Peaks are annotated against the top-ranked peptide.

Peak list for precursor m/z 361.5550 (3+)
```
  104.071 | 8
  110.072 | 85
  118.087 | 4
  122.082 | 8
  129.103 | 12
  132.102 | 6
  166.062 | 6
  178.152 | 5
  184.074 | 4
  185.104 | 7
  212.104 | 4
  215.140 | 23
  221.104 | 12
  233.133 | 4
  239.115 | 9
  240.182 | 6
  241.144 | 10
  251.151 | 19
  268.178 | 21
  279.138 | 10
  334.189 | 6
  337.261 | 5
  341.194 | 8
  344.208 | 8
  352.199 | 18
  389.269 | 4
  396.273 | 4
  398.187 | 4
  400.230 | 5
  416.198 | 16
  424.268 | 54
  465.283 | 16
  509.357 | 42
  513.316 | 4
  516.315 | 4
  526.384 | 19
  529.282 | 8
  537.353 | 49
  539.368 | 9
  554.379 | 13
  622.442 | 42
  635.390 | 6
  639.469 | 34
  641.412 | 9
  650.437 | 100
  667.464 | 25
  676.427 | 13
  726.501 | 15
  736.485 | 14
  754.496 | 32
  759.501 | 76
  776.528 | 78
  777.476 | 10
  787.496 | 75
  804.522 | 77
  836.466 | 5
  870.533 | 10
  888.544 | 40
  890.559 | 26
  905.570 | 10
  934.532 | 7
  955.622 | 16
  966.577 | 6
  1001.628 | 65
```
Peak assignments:
132.102 y1 +L
279.138 y2 +M(ox)
416.198 y3 +H
529.282 y4 +I
554.379 b5
667.464 b6 +I
804.522 b7 +H
215.140 y2-CH4SO
352.199 y3-CH4SO
398.187 y3-H2O
465.283 y4-CH4SO
635.390 y6-CH4SO
890.559 y8-CH4SO
268.178 b2-NH3
424.268 b4-NH3
537.353 b5-NH3
650.437 b6-NH3
787.496 b7-NH3
934.532 b8-NH3
526.384 a5
639.469 a6
776.528 a7
251.151 int(IH)
110.072 immonium H
Peptide candidates:
* KRVGLIHM(ox)L, confident
Modifications: oxidation on M8
Calculated mass: 1081.6430 Da
Matched intensity: 59%
Species: Homo sapiens
Neutral mass: 1081.643 Da
Order not fixed by the main ion series: K1-L5

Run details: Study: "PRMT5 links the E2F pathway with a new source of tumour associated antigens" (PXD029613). Biological source: Homo sapiens. Recorded for this sample: strain: HCT116; material: colon cancer cells. No protease digestion was performed before the peptides were measured. Note that the instrument was Orbitrap Fusion Lumos.